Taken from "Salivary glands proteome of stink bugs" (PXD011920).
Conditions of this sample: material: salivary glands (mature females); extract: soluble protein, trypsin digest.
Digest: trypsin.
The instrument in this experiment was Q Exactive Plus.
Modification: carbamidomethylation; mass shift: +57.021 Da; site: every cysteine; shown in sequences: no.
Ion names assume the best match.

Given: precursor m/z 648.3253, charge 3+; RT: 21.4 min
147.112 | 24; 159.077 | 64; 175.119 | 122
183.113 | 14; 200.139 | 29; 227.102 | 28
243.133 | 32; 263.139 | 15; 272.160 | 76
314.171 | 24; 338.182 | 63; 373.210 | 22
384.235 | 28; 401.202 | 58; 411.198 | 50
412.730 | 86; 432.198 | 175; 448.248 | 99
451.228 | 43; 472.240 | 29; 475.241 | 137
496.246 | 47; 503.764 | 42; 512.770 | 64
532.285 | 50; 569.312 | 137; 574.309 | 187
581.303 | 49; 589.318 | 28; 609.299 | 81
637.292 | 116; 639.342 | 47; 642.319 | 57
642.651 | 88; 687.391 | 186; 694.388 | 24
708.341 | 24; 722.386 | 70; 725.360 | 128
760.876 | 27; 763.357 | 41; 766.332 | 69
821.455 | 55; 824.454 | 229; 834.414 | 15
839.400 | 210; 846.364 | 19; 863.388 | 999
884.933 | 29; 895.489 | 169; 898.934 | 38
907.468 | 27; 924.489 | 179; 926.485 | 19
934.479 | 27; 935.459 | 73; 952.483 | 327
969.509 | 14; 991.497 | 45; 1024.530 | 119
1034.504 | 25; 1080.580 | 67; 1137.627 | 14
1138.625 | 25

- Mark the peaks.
  175.119 → y1 +R
451.228 → y3 +FE
637.292 → y5 +GE
766.332 → y6 +E
863.388 → y7 +P
432.198 → y7(2+)
496.246 → y8(2+) +K
384.235 → b3 +QVR
725.360 → b6 +PED
839.400 → b7 +N
952.483 → b8 +L
1080.580 → b9 +K
589.318 → b10(2+) +P
884.933 → b15(2+)
846.364 → y7-17
411.198 → b7-18(2+)
934.479 → b8-18
935.459 → b8-17
532.285 → b9-17(2+)
200.139 → a2
924.489 → a8
642.319 → precursor-18(3+)
642.651 → precursor-17(3+)
227.102 → internal-PE

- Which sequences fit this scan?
  1. QVRPEDNLKPEGEFER (near certain, 99%)

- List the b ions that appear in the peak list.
  b3, b6, b7, b8, b9, b10 and b15.

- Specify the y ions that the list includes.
  y1, y3, y5, y6, y7 and y8.